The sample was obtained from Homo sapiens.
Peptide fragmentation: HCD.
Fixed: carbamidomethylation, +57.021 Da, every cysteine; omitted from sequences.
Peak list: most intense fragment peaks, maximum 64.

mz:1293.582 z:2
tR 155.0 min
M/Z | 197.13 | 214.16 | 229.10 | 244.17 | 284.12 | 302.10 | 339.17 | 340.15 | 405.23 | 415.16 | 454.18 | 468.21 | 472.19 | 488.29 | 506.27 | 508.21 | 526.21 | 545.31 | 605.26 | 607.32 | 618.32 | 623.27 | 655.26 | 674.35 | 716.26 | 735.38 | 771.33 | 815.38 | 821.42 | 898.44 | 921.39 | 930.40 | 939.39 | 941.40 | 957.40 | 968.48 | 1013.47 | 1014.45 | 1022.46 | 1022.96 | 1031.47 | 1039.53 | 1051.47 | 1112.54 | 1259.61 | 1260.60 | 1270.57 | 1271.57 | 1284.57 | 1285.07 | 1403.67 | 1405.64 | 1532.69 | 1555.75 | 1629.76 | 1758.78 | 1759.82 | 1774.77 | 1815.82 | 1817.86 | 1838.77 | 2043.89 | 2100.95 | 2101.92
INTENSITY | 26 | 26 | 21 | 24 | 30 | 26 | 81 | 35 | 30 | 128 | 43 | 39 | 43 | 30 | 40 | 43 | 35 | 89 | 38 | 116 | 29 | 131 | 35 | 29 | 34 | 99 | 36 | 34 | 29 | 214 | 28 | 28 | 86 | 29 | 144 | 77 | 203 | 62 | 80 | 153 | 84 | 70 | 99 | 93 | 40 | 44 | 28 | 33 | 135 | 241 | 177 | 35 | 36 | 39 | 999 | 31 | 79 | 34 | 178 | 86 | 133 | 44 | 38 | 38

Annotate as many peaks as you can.
405.23,y_3
506.27,y_4
607.32,y_5
735.38,y_6
898.44,y_7
1013.47,y_8
1112.54,y_9
1259.61,y_10
1403.67,y_12
1532.69,y_13
1629.76,y_14
815.38,y_14^2
1758.78,y_15
1815.82,y_16
2043.89,y_18
1022.46,y_18^2
2100.95,y_19
771.33,b_7
957.40,b_9
339.17,b_3-H2O
340.15,b_3-NH3
468.21,b_4-H2O
526.21,b_5-NH3
623.27,b_6-NH3
939.39,b_9-H2O
214.16,a_2
1284.57,parent-H2O^2
1285.07,parent-NH3^2
229.10,int(PM)
284.12,int(EGP)
302.10,int(DEG)
415.16,int(EGPM)
508.21,int(DYQT)
1022.96,y_18^2 M+1

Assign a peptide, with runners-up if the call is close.
QLDEGPMGEPEGSFVDYQTTMVR
Conf.: very high, 99%

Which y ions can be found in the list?
y3, y4, y5, y6, y7, y8, y9, y10, y12, y13, y14, y15, y16, y18 and y19.

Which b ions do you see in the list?
b7 and b9.